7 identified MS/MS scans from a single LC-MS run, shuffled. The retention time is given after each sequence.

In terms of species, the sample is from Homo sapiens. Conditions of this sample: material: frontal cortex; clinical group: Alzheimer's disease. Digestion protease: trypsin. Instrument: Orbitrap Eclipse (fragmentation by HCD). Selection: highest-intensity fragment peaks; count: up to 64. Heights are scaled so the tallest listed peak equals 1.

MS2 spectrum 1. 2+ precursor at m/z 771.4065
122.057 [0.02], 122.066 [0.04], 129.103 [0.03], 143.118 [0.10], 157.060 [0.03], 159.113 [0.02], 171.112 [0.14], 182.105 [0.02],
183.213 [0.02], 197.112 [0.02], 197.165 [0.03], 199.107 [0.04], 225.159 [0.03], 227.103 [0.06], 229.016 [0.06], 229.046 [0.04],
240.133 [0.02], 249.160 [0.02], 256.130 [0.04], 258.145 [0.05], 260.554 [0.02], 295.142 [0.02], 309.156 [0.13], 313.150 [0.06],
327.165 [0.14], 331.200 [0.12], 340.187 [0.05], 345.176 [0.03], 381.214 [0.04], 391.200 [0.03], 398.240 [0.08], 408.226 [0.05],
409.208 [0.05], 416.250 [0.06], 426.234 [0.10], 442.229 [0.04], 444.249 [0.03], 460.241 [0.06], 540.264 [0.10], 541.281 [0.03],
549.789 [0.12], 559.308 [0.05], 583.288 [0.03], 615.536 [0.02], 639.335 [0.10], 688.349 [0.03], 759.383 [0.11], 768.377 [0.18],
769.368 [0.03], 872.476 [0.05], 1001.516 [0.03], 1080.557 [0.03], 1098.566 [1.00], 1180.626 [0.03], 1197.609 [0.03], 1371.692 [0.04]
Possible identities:
#1 GLSSVPEIAEVEPSK [0.99]
Explained peaks: y10 at 1098.566 | b4-H2O at 327.165 | b2 at 171.112 | y10++ at 549.789 | y3 at 331.200 | y7 at 759.383 | int PEIAE at 540.264 | a2 at 143.118 | int PEIAEV at 639.335 | b5-H2O at 426.234 | a5 at 416.250 | int PE at 227.103 | y4 at 460.241 | y5 at 559.308 | b3 at 258.145 | int PEI at 340.187 | y8 at 872.476 | int PE-CO at 199.107 | y4-H2O at 442.229 | y13 at 1371.692 | b4 at 345.176 | y9 at 1001.516 | y10-H2O at 1080.557 | y10-NH3++ at 541.281 | b5 at 444.249 | y1-H2O at 129.103 | y6 at 688.349 | y11-NH3 at 1180.626 | b3-H2O at 240.133
Recorded at 70.8 min

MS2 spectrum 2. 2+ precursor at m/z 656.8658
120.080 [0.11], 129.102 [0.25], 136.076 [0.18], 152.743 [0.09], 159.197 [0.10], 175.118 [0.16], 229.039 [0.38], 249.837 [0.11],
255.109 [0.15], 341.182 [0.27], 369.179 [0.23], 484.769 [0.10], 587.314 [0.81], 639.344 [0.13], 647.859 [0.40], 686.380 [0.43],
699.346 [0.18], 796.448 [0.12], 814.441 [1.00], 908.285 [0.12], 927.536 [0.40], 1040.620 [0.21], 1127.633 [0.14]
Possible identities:
#1 QGSLIQVPSVER [0.99]
Explained peaks: y7 at 814.441 | y5 at 587.314 | y6 at 686.380 | prec-H2O++ at 647.859 | y8 at 927.536 | b4-NH3 at 369.179 | y9 at 1040.620 | y1 at 175.118 | b3-H2O at 255.109 | y10 at 1127.633
Recorded at 66.0 min

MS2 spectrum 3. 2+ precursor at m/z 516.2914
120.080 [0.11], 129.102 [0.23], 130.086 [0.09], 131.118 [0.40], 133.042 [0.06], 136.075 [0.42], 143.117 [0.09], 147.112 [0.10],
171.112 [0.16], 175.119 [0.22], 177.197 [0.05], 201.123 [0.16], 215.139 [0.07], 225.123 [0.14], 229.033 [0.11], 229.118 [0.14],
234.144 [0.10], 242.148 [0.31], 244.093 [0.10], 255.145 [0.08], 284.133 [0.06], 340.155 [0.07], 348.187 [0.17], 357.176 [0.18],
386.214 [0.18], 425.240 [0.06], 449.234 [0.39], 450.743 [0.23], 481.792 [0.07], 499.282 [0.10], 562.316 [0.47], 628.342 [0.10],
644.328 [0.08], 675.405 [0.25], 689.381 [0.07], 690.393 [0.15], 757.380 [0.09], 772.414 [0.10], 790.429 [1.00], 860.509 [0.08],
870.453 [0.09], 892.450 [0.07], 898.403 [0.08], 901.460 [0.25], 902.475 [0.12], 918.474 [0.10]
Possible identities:
#1 LQDILTNSK [0.99]
Explained peaks: y7 at 790.429 | y5 at 562.316 | y4 at 449.234 | b2 at 242.148 | y8-NH3 at 901.460 | y6 at 675.405 | y8-H2O++ at 450.743 | y1-H2O at 129.102 | b3 at 357.176 | y3 at 348.187 | int DI-CO at 201.123 | int DI at 229.118 | y4++ at 225.123 | int QD at 244.093 | y7-H2O at 772.414 | y8 at 918.474 | y2 at 234.144 | y1 at 147.112 | y1-NH3 at 130.086 | int LT at 215.139 | b3-NH3 at 340.155
Recorded at 43.7 min

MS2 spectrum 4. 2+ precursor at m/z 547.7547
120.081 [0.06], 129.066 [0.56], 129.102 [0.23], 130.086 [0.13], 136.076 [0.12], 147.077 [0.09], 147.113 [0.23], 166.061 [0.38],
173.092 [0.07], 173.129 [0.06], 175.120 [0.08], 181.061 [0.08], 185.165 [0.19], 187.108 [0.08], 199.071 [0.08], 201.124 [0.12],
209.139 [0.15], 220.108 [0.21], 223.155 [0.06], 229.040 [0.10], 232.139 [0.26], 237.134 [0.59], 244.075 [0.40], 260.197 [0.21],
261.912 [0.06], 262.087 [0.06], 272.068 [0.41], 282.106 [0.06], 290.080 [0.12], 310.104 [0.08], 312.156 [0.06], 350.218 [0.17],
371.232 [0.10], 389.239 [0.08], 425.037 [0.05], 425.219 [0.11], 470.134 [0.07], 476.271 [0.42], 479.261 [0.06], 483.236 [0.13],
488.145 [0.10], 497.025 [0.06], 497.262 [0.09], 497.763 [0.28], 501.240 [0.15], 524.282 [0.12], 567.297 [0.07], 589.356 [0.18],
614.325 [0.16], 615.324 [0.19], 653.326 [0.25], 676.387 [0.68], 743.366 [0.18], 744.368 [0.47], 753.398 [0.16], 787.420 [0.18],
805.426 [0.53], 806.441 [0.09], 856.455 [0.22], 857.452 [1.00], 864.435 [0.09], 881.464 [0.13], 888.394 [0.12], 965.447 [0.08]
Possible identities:
#1 EC[Carbamidomethyl]ESLSELK [0.99]
Explained peaks: y6 at 676.387 | y7 at 805.426 | y4 at 476.271 | b2-H2O at 272.068 | y1 at 147.113 | y1-H2O at 129.102 | y2 at 260.197 | y7-H2O at 787.420 | y5 at 589.356 | y8++ at 483.236 | y1-NH3 at 130.086 | b2 at 290.080 | y3-H2O at 371.232 | b4-H2O at 488.145 | y3 at 389.239 | a2 at 262.087
Apparently also in the isolation window: VHIEIGPDGR (2+, m/z 546.79): y1 at 175.120 | y2 at 232.139 | b2 at 237.134 | b3 at 350.218 | b4 at 479.261 | y5 at 501.240 | y6 at 614.325 | y7 at 743.366 | y8 at 856.455
Recorded at 40.0 min

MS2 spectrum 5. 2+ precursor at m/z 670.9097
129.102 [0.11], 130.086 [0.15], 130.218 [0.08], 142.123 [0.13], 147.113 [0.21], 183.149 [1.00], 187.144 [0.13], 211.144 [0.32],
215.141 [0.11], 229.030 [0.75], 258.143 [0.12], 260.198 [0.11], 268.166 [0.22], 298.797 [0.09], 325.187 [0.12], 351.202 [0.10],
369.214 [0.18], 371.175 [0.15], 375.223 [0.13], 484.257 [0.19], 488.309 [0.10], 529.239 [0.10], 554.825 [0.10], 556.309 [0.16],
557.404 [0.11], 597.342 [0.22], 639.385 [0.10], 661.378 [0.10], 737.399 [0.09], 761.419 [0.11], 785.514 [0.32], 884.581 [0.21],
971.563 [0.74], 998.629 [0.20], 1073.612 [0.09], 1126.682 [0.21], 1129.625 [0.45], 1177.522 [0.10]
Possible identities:
#1 LTQNVDLLALLK [0.99]
Explained peaks: y7 at 785.514 | y8 at 884.581 | y10 at 1126.682 | y1 at 147.113 | y9 at 998.629 | b5 at 556.309 | y1-NH3 at 130.086 | a2 at 187.144 | b3-H2O at 325.187 | y1-H2O at 129.102 | y2 at 260.198 | b2 at 215.141 | y5 at 557.404
Recorded at 102.0 min

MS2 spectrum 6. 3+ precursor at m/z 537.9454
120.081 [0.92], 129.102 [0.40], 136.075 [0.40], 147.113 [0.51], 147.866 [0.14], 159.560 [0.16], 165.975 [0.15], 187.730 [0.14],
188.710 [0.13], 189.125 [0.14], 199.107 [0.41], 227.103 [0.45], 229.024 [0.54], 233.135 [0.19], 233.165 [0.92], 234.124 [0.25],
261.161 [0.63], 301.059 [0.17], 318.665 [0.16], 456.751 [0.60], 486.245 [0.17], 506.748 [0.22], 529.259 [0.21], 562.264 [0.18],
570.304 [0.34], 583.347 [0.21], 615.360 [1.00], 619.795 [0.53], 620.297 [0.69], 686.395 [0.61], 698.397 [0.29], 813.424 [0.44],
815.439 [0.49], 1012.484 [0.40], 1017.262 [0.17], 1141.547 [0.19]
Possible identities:
#1 LFLPEGPC[Carbamidomethyl]DHTVVK [0.99]
Explained peaks: Imm-F at 120.081 | a2 at 233.165 | y11++ isotope at 620.297 | b2 at 261.161 | y11++ at 619.795 | y1 at 147.113 | y1-H2O at 129.102 | y9 at 1012.484 | y6 at 698.397 | y9++ at 506.748 | y5 at 583.347 | y10 at 1141.547 | y10-H2O++ at 562.264
Recorded at 62.7 min

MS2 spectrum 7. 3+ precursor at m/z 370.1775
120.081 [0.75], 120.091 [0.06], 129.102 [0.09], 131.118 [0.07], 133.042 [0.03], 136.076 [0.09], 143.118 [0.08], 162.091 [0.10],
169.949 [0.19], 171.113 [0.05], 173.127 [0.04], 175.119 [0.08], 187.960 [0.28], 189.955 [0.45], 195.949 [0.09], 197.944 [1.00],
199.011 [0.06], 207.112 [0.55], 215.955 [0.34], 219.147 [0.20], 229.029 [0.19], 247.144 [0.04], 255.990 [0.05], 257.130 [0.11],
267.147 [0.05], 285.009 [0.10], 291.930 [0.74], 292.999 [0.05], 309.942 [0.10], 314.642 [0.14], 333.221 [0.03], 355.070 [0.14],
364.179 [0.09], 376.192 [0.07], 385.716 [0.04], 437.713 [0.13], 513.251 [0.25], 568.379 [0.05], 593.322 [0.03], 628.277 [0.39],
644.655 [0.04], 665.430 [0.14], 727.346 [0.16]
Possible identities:
#1 SFFVDHNSR [0.99]
Explained peaks: Imm-F at 120.081 | a2 at 207.112 | y5 at 628.277 | y4 at 513.251 | y6 at 727.346 | y5++ at 314.642 | y7++ at 437.713 | y4++ at 257.130 | y6++ at 364.179 | y1 at 175.119 | y3 at 376.192
Recorded at 32.2 min